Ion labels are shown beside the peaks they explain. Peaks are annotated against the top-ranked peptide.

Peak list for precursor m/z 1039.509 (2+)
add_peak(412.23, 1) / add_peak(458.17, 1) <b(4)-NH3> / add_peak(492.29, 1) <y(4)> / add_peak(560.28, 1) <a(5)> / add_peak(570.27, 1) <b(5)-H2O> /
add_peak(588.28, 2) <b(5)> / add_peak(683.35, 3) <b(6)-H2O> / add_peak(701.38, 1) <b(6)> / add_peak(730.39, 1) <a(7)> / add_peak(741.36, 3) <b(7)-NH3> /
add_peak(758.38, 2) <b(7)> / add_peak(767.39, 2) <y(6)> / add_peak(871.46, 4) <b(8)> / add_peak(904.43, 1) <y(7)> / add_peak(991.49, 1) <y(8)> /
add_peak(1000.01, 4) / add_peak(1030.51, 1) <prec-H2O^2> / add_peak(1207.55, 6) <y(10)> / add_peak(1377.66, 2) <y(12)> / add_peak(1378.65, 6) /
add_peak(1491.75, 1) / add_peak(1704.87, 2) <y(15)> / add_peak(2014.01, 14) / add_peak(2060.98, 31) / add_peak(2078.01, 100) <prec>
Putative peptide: QAC(pam)TLLGISESHQM(ox)GIFR
How sure: 99%
PTMs: propionamide on C3 and oxidation on M14; Monoisotopic mass: 2077.0085 Da; Matched intensity: 71%; Bonds covered: 9 of 17; Protein's organism: Homo sapiens; Observed mass: 2077.003 Da; Stretches of unproven order: Q1-C3, T4-L5, S9-E10, Q13-M14, G15-R18

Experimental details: Biological source: Homo sapiens. Experimental condition: material: cerebral cortex; clinical group: chronic traumatic encephalopathy; extract: sarkosyl-insoluble fraction. Proteins were cut into peptides with trypsin. Instrument: timsTOF Pro.